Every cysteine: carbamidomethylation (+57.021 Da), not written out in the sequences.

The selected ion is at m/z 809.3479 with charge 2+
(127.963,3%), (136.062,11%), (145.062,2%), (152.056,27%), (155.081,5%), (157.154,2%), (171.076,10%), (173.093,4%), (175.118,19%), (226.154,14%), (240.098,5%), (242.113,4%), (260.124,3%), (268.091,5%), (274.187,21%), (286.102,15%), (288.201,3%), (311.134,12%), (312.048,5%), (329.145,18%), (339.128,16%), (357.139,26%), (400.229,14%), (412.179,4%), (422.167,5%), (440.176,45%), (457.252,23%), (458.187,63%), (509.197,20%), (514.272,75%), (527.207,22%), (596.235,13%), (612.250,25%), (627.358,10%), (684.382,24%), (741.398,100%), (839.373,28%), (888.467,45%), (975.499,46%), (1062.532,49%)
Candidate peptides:
1. [-17.0265]-QSSATSSFGGLGGGS[+79.9663]VR [0.99]
PTMs: cyclisation to pyroglutamate on the N-terminus and phosphorylation on S15; Chemical formula: C63H101N20O28P; Mass error: -1.2 ppm; Protein: Keratin, type I cytoskeletal 19 (KRT19, P08727); Taxon: Homo sapiens; Residues whose order the peaks leave open: Q1-S3, S6-F8, G9-L11, G12-S15
Labelled peaks: 155.081: int AT-18; 171.076: a2; 173.093: int AT; 175.118: y1; 242.113: int SAT-18; 260.124: int SAT; 268.091: b3-18; 274.187: y2; 286.102: b3; 329.145: a4; 339.128: b4-18; 357.139: b4; 400.229: y4-98; 440.176: b5-18; 457.252: y5-98; 458.187: b5; 514.272: y6-98; 527.207: b6-18; 612.250: y6; 627.358: y7-98; 684.382: y8-98; 741.398: y9-98; 839.373: y9; 888.467: y10-98; 975.499: y11-98; 1062.532: y12-98

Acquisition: The sample was taken from Homo sapiens. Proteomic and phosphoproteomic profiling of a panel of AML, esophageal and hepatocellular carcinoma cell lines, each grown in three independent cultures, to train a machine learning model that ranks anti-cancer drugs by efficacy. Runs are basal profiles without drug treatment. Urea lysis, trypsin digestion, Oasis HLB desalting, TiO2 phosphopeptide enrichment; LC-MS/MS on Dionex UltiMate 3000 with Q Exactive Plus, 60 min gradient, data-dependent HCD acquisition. Sample details: material: cancer cell line. The protease used was trypsin. Mass spectrometer used: Q Exactive Plus.